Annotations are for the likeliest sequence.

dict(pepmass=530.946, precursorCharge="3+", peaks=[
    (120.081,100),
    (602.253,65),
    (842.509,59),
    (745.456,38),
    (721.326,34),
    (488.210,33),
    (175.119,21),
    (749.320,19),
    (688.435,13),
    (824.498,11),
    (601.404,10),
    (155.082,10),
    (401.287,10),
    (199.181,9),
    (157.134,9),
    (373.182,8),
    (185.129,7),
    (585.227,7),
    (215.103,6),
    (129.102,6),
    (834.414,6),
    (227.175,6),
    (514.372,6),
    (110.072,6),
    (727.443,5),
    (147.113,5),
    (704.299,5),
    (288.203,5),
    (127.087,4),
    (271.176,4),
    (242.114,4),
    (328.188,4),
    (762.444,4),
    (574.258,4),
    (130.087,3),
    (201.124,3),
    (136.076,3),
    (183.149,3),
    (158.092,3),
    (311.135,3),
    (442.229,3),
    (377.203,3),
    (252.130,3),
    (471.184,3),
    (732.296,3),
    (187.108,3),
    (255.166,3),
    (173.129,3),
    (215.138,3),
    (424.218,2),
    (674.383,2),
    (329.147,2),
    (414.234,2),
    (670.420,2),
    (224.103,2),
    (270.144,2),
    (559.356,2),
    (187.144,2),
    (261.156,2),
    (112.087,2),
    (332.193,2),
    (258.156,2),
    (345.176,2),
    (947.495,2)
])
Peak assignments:
- immonium R-NH3, 112.087
- immonium F, 120.081
- PG-CO internal, 127.087
- PG internal, 155.082
- y1-NH3, 158.092
- SI-CO internal, 173.129
- y1, 175.119
- II-CO internal, 199.181
- SI internal, 201.124
- PGS-H2O internal, 224.103
- II internal, 227.175
- PGS internal, 242.114
- b2, 258.156
- y2-NH3, 271.176
- y2, 288.203
- PGSS internal, 329.147
- GSSI internal, 345.176
- b3, 373.182
- y3, 401.287
- PGSSI internal, 442.229
- b4-NH3, 471.184
- b4, 488.210
- y4, 514.372
- a5, 574.258
- b5-NH3, 585.227
- y5, 601.404
- b5, 602.253
- y6-H2O, 670.420
- y6, 688.435
- a6, 721.326
- y7-H2O, 727.443
- b6-NH3, 732.296
- y7, 745.456
- b6, 749.320
- y8-H2O, 824.498
- y8, 842.509
Plausible peptides:
  RTDDNFPGSSIILR, high
Mods: none
Formula: C68H111N21O23
Matched intensity: 83%
Bond coverage: 12 of 13
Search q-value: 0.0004
Neutral mass: 1589.816 Da

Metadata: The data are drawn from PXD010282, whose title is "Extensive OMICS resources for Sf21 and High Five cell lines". Species listed for the study: Spodoptera frugiperda and Trichoplusia ni. Sample conditions: strain: Sf21; material: cells; extract: tryptic peptides, high pH reversed-phase prefractionated; method: MaxQuant Andromeda peak list, HCD FTMS. Enzyme: trypsin. Charge deconvolution was applied to those fragments whose charge was readable.